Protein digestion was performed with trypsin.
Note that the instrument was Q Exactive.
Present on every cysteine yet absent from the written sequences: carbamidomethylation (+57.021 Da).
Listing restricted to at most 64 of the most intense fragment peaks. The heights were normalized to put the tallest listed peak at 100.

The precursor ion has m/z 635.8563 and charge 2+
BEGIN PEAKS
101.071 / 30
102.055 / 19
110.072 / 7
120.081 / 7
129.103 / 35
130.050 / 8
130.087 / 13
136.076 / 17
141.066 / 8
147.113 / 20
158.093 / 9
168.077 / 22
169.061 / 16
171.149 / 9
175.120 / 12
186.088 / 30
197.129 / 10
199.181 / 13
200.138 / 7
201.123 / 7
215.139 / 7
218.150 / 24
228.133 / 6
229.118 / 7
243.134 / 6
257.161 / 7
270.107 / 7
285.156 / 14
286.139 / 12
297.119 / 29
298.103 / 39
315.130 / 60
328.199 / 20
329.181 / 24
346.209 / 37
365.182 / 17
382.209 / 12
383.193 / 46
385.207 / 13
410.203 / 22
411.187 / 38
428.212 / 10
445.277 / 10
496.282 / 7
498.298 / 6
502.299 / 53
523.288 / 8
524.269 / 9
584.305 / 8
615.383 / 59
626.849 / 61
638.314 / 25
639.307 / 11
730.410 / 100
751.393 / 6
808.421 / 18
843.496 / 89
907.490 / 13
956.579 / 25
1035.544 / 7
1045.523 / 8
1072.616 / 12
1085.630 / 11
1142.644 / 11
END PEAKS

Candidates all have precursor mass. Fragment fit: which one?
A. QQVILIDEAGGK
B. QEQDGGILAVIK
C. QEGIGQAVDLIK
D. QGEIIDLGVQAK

D, peptide QGEIIDLGVQAK. In terms of matched b and y ions, the counts are 2 for A, 2 for B, 6 for C and 14 for D.

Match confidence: 99%
Explained peaks:
ion	m/z
a1	101.071
Imm-E	102.055
y1-H2O	129.103
y1-NH3	130.087
y1	147.113
a2	158.093
b2-H2O	168.077
b2-NH3	169.061
b2	186.088
y2-H2O	200.138
y2-NH3	201.123
int(EI-CO)	215.139
y2	218.150
int(VQ)	228.133
int(ID)	229.118
int(EI)	243.134
int(GVQ)	285.156
int(DLG)	286.139
b3-H2O	297.119
b3-NH3	298.103
b3	315.130
y3-H2O	328.199
y3-NH3	329.181
y3	346.209
int(DLGV)	385.207
b4-H2O	410.203
b4-NH3	411.187
b4	428.212
y4	445.277
y5	502.299
b5-H2O	523.288
b5-NH3	524.269
y6	615.383
p-H2O(2+)	626.849
b6-H2O	638.314
y7	730.410
b7-H2O	751.393
b8-H2O	808.421
y8	843.496
b9-H2O	907.490
y9	956.579
b10-H2O	1035.544
y10	1085.630
y11	1142.644